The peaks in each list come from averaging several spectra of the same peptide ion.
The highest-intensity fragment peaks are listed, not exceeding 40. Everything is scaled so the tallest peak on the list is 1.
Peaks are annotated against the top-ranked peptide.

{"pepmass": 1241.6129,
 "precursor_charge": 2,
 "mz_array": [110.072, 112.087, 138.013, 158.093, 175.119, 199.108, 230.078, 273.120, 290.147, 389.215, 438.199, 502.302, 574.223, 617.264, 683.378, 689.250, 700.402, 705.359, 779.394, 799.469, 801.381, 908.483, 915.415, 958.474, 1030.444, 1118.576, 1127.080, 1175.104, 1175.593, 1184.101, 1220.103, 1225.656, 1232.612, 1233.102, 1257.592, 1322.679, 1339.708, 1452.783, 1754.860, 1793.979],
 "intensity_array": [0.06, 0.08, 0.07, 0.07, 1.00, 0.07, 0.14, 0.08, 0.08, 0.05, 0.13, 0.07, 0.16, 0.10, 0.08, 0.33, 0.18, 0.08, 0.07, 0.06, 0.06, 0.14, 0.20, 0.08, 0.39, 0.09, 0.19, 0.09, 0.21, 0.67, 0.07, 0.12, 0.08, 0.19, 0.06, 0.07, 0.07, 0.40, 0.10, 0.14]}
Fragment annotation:
175.119  y1 +R
290.147  y2 +D
389.215  y3 +V
502.302  y4 +L
700.402  y6 +PT
799.469  y7 +V
1225.656  y11
1339.708  y12 +N
1452.783  y13 +L
1793.979  y16 +LID
574.223  b5
689.250  b6 +D
915.415  b8 +LI
1030.444  b9 +D
1257.592  b11 +LN
158.093  y1-NH3
273.120  y2-NH3
683.378  y6-NH3
1322.679  y12-NH3
1232.612  precursor-H2O^2+
1233.102  precursor-NH3^2+
199.108  internal PT
438.199  internal PPQD
112.087  imm R-NH3
Peptide: DNPPQDLIDLNPNQSVPTLVDR, carrying a sodium ion in place of a proton (+21.982 Da) at an undetermined site
Certainty: very strong, 99%
Close rivals: nothing close
Organism: Escherichia coli

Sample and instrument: organism=Escherichia coli. Peptides were fragmented with HCD.